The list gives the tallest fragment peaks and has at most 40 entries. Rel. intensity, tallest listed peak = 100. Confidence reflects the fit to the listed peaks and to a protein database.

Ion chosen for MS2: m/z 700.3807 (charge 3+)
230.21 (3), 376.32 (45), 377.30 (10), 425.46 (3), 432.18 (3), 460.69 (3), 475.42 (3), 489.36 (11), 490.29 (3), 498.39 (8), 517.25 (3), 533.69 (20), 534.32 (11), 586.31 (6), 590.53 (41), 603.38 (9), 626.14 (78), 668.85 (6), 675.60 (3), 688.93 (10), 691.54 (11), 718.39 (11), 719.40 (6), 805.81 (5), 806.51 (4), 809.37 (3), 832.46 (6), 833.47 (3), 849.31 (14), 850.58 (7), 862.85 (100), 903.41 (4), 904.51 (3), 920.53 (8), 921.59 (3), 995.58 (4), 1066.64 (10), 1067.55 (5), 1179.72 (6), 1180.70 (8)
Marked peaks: 376.32 is y1, 377.30 is y1 M+1, 425.46 is y5++, 460.69 is y6++, 489.36 is y2, 490.29 is y2 M+1, 533.69 is b7++, 586.31 is y3-NH3, 590.53 is b8++, 603.38 is y3, 626.14 is b9++, 691.54 is b10++, 718.39 is y4, 719.40 is y4 M+1, 805.81 is b12++, 809.37 is b5, 832.46 is y5-NH3, 833.47 is y5-NH3 M+1, 849.31 is y5, 862.85 is b13++, 903.41 is y6-NH3, 904.51 is y6-NH3 M+1, 920.53 is y6, 921.59 is y6 M+1, 995.58 is b6, 1066.64 is b7, 1067.55 is b7 M+1, 1179.72 is b8
Putative IDs:
1) [+229.1629]-ISDTYWAIAMDNIK[+229.1629] - 0.99
Modifications: a TMT 6/10/11-plex tag on the N-terminus and a TMT 6/10/11-plex tag on K14; Monoisotopic mass: 2098.1175 Da; Share of listed intensity explained: 86%; Bond coverage: 9 of 13; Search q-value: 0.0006; Protein: Cathepsin D (PAPYR_3404, A0ABQ8US88); Protein positions: 1527-1540; Species: Paratrimastix pyriformis; Neutral mass: 2098.120 Da

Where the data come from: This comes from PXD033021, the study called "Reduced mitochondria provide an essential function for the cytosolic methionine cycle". The material is from Paratrimastix pyriformis. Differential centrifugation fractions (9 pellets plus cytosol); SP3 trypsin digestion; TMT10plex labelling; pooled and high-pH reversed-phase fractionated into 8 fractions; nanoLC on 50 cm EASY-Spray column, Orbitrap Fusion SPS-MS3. Experimental condition: material: cells; tmt channels: differential centrifugation subcellular fractions (LOPIT). The enzyme used for digestion was trypsin. The peptide ions were fragmented by CID; the mass spectrometer was Orbitrap Fusion. Fragments were measured at unit resolution, so match them within 0.5 m/z.